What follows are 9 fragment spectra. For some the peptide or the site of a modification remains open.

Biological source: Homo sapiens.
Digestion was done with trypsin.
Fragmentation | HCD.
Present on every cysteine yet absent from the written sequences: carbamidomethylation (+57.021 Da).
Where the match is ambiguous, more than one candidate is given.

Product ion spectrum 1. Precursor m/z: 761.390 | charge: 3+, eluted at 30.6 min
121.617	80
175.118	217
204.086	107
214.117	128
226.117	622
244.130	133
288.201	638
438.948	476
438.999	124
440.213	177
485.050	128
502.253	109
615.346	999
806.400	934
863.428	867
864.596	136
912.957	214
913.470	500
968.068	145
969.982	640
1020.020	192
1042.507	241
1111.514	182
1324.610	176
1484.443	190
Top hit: GSVVNVNPTNTRPQSDTPEIR with an M+1 precursor
Certainty: 90%
Modifications: none
Bond coverage: 9 of 20
Source protein: Mitogen-activated protein kinase kinase kinase kinase 4 (MAP4K4, O95819)
Observed mass: 2281.148 Da (M+1 peak)
Fragment ions:
| m/z | ion |
|---|---|
| 615.346 | y5 |
| 806.400 | y14^2 |
| 863.428 | y15^2 |
| 969.982 | y17^2 |
| 288.201 | y2 |
| 226.117 | b3-18 |
| 1042.507 | y9 |
| 175.118 | y1 |
| 912.957 | y16^2 |
| 440.213 | b5-17 |
| 244.130 | b3 |
| 214.117 | int VN |

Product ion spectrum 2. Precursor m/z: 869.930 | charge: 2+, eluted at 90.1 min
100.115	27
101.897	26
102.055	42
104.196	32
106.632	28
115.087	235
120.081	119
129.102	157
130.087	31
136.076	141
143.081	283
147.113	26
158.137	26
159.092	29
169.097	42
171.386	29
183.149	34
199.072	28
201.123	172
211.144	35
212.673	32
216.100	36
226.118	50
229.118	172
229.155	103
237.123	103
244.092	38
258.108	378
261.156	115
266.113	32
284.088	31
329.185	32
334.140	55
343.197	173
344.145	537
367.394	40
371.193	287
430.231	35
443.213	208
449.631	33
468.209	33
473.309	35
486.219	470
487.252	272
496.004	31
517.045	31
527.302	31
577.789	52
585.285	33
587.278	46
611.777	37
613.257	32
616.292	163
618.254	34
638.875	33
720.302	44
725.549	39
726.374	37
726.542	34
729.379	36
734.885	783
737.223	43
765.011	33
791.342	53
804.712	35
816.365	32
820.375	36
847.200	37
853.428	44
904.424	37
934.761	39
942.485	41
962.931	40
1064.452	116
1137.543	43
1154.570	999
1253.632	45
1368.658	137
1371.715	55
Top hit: [Carbamyl]-VDIDVPDVNIEGPDAK
Certainty: 99%
Modifications: carbamylation on the N-terminus
Bond coverage: 11 of 15
Source protein: Neuroblast differentiation-associated protein AHNAK (AHNAK, Q09666)
Observed mass: 1737.845 Da
Fragment ions:
| m/z | ion |
|---|---|
| 1154.570 | y11 |
| 344.145 | int DID |
| 486.219 | b4 |
| 258.108 | b2 |
| 371.193 | b3 |
| 143.081 | b1 |
| 487.252 | y5 |
| 115.087 | a1 |
| 443.213 | int DIDV |
| 343.197 | a3 |
| 229.118 | int DI |
| 201.123 | y2-17 |
| 616.292 | y6 |
| 129.102 | y1-18 |
| 1368.658 | y13 |
| 577.789 | y11^2 |
| 1253.632 | y12 |
| 1137.543 | y11-17 |
| 102.055 | immonium E |
| 942.485 | y9 |
| 729.379 | y7 |
| 430.231 | y4 |
| 585.285 | b5 |
| 468.209 | b4-18 |
| 130.087 | y1-17 |
| 147.113 | y1 |

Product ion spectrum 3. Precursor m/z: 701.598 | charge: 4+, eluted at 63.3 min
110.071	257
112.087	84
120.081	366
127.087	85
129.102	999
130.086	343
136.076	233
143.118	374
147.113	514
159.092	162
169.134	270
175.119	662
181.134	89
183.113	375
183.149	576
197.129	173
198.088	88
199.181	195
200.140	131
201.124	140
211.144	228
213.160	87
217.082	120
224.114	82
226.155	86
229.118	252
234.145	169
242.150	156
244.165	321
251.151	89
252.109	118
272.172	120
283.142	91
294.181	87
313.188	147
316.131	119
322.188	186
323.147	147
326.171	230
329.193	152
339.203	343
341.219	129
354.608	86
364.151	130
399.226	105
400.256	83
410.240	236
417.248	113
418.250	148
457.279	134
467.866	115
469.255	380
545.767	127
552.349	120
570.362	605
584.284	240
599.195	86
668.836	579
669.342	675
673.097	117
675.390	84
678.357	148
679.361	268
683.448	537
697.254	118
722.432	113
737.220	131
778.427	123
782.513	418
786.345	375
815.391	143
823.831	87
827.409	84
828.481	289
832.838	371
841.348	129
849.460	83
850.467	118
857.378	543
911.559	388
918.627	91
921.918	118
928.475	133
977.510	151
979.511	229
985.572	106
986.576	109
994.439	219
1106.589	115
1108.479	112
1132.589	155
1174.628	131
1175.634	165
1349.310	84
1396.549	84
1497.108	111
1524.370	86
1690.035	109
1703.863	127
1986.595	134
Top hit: KTVAGIIVEPIQSEGGDNHASDDFFR with an M+1 precursor
Certainty: 90%
Modifications: none
Bond coverage: 15 of 25
Source protein: 4-aminobutyrate aminotransferase, mitochondrial (ABAT, P80404)
Observed mass: 2802.363 Da (M+1 peak)
Fragment ions:
| m/z | ion |
|---|---|
| 175.119 | y1 |
| 570.362 | b6 |
| 857.378 | y7 |
| 683.448 | b7 |
| 782.513 | b8 |
| 911.559 | b9 |
| 469.255 | y3 |
| 786.345 | y6 |
| 832.838 | y15-17^2 |
| 120.081 | immonium F |
| 339.203 | int PIQ |
| 110.071 | immonium H |
| 584.284 | y4 |
| 326.171 | int VEP |
| 994.439 | y8 |
| 322.188 | y2 |
| 242.150 | int AGI |
| 323.147 | int NHA |
| 457.279 | b5 |
| 841.348 | y15^2 |
| 341.219 | int VAGI |
| 552.349 | b6-18 |
| 1108.479 | y9 |
| 112.087 | immonium R-17 |
| 400.256 | b4 |

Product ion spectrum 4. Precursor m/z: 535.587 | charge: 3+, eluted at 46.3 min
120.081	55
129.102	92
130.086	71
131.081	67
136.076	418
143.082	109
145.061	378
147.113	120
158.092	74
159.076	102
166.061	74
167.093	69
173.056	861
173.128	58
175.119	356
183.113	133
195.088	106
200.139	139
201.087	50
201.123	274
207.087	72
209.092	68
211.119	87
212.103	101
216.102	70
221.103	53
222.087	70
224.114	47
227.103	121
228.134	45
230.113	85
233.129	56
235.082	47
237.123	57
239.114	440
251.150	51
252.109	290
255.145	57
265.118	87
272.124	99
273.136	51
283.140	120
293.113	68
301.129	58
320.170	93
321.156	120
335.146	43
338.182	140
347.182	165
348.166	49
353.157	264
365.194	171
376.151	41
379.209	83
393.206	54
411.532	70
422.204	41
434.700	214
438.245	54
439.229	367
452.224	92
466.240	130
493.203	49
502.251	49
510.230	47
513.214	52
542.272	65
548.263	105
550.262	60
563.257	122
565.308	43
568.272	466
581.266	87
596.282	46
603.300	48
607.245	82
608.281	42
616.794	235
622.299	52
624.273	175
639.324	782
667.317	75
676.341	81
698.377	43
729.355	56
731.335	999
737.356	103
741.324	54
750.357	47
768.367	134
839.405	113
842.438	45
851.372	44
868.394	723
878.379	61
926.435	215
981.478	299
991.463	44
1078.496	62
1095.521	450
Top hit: [Carbamyl]-EVTHNIHYETYR
Certainty: 99%
Modifications: carbamylation on the N-terminus
Bond coverage: 11 of 11
Source protein: Neuronal-specific septin-3 (SEPTIN3, Q9UH03)
Observed mass: 1603.739 Da
Fragment ions:
| m/z | ion |
|---|---|
| 731.335 | y5 |
| 173.056 | b1 |
| 868.394 | y6 |
| 568.272 | y4 |
| 1095.521 | y8 |
| 239.114 | int TH |
| 136.076 | immonium Y |
| 145.061 | a1 |
| 439.229 | y3 |
| 175.119 | y1 |
| 981.478 | y7 |
| 252.109 | int HN |
| 201.123 | int VT |
| 353.157 | int THN |
| 616.794 | y9^2 |
| 434.700 | y6^2 |
| 624.273 | b5 |
| 365.194 | int HNI |
| 338.182 | y2 |
| 200.139 | int NI-28 |
| 183.113 | int VT-18 |
| 466.240 | int THNI |
| 321.156 | y2-17 |
| 548.263 | y8^2 |
| 737.356 | b6 |
| 272.124 | b2 |
| 320.170 | y2-18 |
| 452.224 | int VTHN |
| 211.119 | int TH-28 |
| 265.118 | int TY |
| 607.245 | b5-17 |
| 667.317 | y10^2 |
| 158.092 | y1-17 |
| 411.532 | y9^3 |
| 293.113 | int YE |
| 1078.496 | y8-17 |
| 550.262 | y4-18 |
| 173.128 | int VT-28 |
| 301.129 | int HY |
| 237.123 | int TY-28 |
| 221.103 | int TH-18 |
| 273.136 | int HY-28 |
| 251.150 | int IH |
| 502.251 | int HNIH |
| 224.114 | int HN-28 |
| 510.230 | b4 |
| 596.282 | a5 |
| 228.134 | int NI |
| 851.372 | y6-17 |
| 335.146 | int THN-18 |
| 608.281 | y9-17^2 |
| 422.204 | y3-17 |

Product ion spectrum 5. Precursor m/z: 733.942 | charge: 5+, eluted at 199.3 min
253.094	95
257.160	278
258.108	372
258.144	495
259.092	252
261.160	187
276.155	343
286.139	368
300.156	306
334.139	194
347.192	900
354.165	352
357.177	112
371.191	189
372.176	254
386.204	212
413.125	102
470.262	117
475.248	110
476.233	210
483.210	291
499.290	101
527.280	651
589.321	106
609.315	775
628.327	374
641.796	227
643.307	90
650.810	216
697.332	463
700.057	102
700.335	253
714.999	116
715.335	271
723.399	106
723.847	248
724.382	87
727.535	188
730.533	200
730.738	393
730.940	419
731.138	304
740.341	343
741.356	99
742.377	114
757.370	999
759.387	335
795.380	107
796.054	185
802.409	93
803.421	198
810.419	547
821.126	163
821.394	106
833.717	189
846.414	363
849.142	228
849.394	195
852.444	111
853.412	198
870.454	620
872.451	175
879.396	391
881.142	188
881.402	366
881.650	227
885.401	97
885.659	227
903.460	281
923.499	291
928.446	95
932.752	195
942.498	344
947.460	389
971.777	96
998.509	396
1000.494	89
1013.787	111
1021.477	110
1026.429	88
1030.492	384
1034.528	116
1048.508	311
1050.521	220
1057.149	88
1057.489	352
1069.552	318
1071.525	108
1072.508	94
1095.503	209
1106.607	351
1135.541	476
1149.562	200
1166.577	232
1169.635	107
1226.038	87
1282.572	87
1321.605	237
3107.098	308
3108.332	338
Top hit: KQELEEICHDLEARVEEEEERCQHLQ[Deamidated]AEK
Certainty: 85%
Modifications: deamidation on Q26
Bond coverage: 13 of 28
Source protein: Myosin-9 (MYH9, P35579)
Observed mass: 3664.674 Da
Fragment ions:
| m/z | ion |
|---|---|
| 757.370 | b6 |
| 347.192 | y3 |
| 870.454 | b7 |
| 258.144 | y2-18 |
| 730.940 | parent-17^5+2i |
| 730.738 | parent-17^5+i |
| 879.396 | y21^3 |
| 1030.492 | b8 |
| 628.327 | b5 |
| 354.165 | int ELE-18 |
| 276.155 | y2 |
| 740.341 | b6-17 |
| 731.138 | parent-17^5+3i |
| 257.160 | b2 |
| 372.176 | int ELE |
| 641.796 | b10^2 |
| 386.204 | b3 |
| 476.233 | y4 |
| 730.533 | parent-17^5 |
| 932.752 | y22^3 |
| 833.717 | y20^3 |
| 371.191 | int QEL |
| 852.444 | b7-18 |
| 795.380 | y19^3 |
| 589.321 | y5 |
| 413.125 | int CHD |
| 499.290 | b4 |
| 1282.572 | b10 |

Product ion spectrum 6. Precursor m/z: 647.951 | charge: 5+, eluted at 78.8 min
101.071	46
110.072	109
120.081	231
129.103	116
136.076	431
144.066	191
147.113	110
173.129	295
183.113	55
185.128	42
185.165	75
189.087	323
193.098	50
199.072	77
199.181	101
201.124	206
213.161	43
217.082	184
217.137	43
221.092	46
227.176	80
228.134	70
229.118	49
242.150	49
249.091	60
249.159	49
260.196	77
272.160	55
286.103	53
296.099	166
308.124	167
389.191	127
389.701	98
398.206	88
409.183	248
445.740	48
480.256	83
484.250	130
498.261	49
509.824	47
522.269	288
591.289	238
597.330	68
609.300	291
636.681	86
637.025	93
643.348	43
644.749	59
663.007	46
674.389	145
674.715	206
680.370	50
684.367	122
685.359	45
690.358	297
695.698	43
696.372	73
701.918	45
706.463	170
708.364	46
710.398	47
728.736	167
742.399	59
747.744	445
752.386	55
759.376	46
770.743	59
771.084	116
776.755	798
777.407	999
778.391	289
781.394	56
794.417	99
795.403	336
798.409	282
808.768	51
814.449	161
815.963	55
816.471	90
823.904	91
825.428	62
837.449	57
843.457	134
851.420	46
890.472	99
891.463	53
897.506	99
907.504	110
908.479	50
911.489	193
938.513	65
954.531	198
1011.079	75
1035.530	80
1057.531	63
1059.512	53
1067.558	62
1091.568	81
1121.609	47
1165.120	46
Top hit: [Carbamyl]-DHLLSVSLSGYINYLDRNNPSKPLHVIK
Certainty: 99%
Modifications: carbamylation on the N-terminus
Bond coverage: 17 of 27
Source protein: WD repeat-containing protein 1 (WDR1, O75083)
Observed mass: 3234.719 Da
Fragment ions:
| m/z | ion |
|---|---|
| 776.755 | y20^3 |
| 747.744 | y19^3 |
| 136.076 | immonium Y |
| 795.403 | b7 |
| 690.358 | b6-18 |
| 173.129 | int LS-28 |
| 609.300 | b5 |
| 522.269 | b4 |
| 409.183 | b3 |
| 591.289 | b5-18 |
| 201.124 | int LS |
| 954.531 | y16^2 |
| 706.463 | y6 |
| 728.736 | y18^3 |
| 308.124 | int SGY |
| 296.099 | b2 |
| 814.449 | y21^3 |
| 674.389 | y17^3 |
| 843.457 | y22^3 |
| 129.103 | y1-18 |
| 147.113 | y1 |
| 110.072 | immonium H |
| 199.181 | int LL-28 |
| 890.472 | b8-18 |
| 897.506 | y15^2 |
| 398.206 | b7^2 |
| 636.681 | y16^3 |
| 227.176 | int LL |
| 260.196 | y2 |
| 1011.079 | y17^2 |
| 185.165 | int VI-28 |
| 228.134 | int IN |
| 183.113 | int LS-18 |
| 193.098 | int GY-28 |
| 908.479 | b8 |
| 680.370 | a6 |
| 229.118 | int LD |
| 498.261 | b9^2 |
| 445.740 | b8-18^2 |
| 509.824 | y9^2 |
| 851.420 | b15-17^2 |
| 221.092 | int GY |
| 708.364 | b6 |
| 701.918 | y12^2 |
| 213.161 | int VI |

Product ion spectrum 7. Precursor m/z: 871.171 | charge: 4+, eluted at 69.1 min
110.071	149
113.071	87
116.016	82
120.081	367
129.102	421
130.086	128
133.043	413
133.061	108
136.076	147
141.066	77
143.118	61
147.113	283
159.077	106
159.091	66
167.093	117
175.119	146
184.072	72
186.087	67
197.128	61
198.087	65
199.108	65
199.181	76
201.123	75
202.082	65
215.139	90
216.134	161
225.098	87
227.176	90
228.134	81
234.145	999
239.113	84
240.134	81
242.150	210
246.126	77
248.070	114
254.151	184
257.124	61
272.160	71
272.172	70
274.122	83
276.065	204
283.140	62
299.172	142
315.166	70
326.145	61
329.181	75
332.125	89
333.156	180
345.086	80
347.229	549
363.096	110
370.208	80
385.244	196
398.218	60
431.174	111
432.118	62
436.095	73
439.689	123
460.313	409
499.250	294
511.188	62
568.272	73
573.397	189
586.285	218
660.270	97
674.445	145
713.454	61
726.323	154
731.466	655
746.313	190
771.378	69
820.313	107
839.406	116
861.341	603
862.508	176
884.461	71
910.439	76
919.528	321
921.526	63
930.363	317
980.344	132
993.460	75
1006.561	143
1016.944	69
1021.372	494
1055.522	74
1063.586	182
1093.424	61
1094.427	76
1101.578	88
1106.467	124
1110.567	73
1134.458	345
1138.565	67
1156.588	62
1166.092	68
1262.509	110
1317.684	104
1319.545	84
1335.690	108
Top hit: [Acetyl]-KEAESCDCLQGFQLTHSLGGGTGSGMGTLLLSK
Certainty: 45%
Other contenders: [Acetyl]-KEAESCDCLQGFQLTHSLGGGTGSGMGTLLISK 45%
Observed mass: 3480.655 Da
Fragment ions for the leading candidate:
| m/z | ion |
|---|---|
| 234.145 | y2 |
| 731.466 | y7 |
| 347.229 | y3 |
| 129.102 | y1-18 |
| 133.043 | immonium C(cam) |
| 460.313 | y4 |
| 120.081 | immonium F |
| 919.528 | y9 |
| 147.113 | y1 |
| 385.244 | int GTLL |
| 573.397 | y5 |
| 1063.586 | y11 |
| 333.156 | int QGF |
| 862.508 | y8 |
| 216.134 | y2-18 |
| 110.071 | immonium H |
| 674.445 | y6 |
| 1006.561 | y10 |
| 299.172 | int LQG |
| 130.086 | y1-17 |
| 363.096 | int SCD |
| 1335.690 | y15 |
| 1317.684 | y15-18 |
| 228.134 | int LGG |
| 345.086 | int SCD-18 |
| 436.095 | int CDC |
| 184.072 | int GSG-18 |
| 272.160 | a2 |
| 315.166 | int SLGG |
| 202.082 | int GSG |
| 326.145 | int THS |
| 713.454 | y7-18 |
| 143.118 | a1 |

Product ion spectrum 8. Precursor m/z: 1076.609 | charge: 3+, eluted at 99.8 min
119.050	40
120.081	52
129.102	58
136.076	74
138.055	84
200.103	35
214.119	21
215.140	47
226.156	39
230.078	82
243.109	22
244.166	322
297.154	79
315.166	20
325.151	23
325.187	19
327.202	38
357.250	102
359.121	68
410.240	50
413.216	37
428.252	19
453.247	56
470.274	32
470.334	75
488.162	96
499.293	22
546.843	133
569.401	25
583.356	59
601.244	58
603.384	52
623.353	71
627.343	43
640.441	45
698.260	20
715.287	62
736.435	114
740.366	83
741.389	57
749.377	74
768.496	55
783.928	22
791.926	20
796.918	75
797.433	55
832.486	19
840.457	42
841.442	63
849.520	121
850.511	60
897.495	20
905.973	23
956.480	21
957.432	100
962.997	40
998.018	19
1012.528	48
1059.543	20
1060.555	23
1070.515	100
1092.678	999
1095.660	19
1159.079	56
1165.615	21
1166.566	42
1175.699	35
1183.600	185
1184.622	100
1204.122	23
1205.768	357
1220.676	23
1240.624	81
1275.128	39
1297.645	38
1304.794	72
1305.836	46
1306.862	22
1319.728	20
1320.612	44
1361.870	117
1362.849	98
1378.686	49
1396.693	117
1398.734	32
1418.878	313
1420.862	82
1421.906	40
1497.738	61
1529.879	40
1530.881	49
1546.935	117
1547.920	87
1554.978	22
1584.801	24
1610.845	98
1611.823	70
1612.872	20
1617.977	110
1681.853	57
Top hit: NDEELNK[Carbamyl]LLGKVTIAQGGVLPNIQAVLLPK
Certainty: 50%
Other contenders: NDEELNKLLGK[Carbamyl]VTIAQGGVLPNIQAVLLPK 40%
Observed mass: 3226.805 Da
Fragment ions for the leading candidate:
| m/z | ion |
|---|---|
| 1092.678 | y10 |
| 1205.768 | y11 |
| 244.166 | y2 |
| 1418.878 | y14 |
| 546.843 | y10^2 |
| 1546.935 | y15 |
| 1361.870 | y13 |
| 1617.977 | y16 |
| 357.250 | y3 |
| 488.162 | b4 |
| 230.078 | b2 |
| 470.334 | y4 |
| 623.353 | int PNIQAV |
| 359.121 | b3 |
| 715.287 | b6 |
| 129.102 | y1-18 |
| 601.244 | b5 |
| 453.247 | int PNIQ |
| 768.496 | y7 |
| 797.433 | b14-17^2 |
| 603.384 | y11^2 |
| 215.140 | int TI |
| 640.441 | y6 |
| 226.156 | y2-18 |
| 327.202 | int GGVL |
| 200.103 | int AQ |
| 569.401 | y5 |
| 243.109 | int QGG |
| 214.119 | int GGV |
| 1165.615 | b22-17^2 |
| 698.260 | b6-17 |
| 325.187 | int LPN |

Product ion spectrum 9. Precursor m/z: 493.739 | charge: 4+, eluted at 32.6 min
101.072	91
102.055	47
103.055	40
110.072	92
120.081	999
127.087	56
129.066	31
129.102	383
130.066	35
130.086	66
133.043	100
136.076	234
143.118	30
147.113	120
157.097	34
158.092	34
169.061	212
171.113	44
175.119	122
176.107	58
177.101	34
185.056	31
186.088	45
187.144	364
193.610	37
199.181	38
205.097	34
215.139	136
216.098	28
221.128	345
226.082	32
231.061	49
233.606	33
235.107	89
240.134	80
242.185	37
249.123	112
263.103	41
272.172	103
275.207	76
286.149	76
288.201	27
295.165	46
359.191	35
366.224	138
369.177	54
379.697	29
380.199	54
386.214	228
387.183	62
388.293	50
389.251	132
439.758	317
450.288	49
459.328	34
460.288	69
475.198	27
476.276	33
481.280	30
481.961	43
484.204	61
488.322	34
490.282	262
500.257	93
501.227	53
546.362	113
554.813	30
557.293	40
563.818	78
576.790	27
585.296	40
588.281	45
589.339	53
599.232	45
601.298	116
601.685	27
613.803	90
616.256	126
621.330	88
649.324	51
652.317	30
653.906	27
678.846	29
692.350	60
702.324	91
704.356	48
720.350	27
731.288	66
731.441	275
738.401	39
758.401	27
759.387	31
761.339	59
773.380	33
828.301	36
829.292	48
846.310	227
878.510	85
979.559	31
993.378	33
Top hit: KEENDDDFTFGQSALKK
Certainty: 99%
Modifications: none
Bond coverage: 13 of 16
Source protein: S1 RNA-binding domain-containing protein 1 (SRBD1, Q8N5C6)
Observed mass: 1970.927 Da
Fragment ions:
| m/z | ion |
|---|---|
| 120.081 | immonium F |
| 129.102 | y1-18 |
| 221.128 | int FT-28 |
| 439.758 | y8^2 |
| 731.441 | y7 |
| 490.282 | y9^2 |
| 846.310 | b7 |
| 366.224 | y7^2 |
| 616.256 | b5 |
| 147.113 | y1 |
| 546.362 | y5 |
| 249.123 | int FT |
| 101.072 | immonium Q |
| 235.107 | int DF-28 |
| 621.330 | y11^2 |
| 878.510 | y8 |
| 240.134 | b2-18 |
| 563.818 | y10^2 |
| 275.207 | y2 |
| 130.086 | y1-17 |
| 731.288 | b6 |
| 387.183 | b3 |
| 484.204 | b4-17 |
| 369.177 | b3-18 |
| 501.227 | b4 |
| 388.293 | y3 |
| 231.061 | int DD |
| 829.292 | b7-17 |
| 102.055 | immonium E |
| 599.232 | b5-17 |
| 186.088 | int GQ |
| 263.103 | int DF |
| 242.185 | int LK |
| 828.301 | b7-18 |
| 359.191 | a3 |
| 177.101 | int FG-28 |
| 158.092 | int GQ-28 |
| 459.328 | y4 |
| 205.097 | int FG |
| 993.378 | b8 |
| 979.559 | y9 |
| 481.280 | y9-18^2 |
| 554.813 | y10-18^2 |
| 678.846 | y12^2 |
| 216.098 | int QS |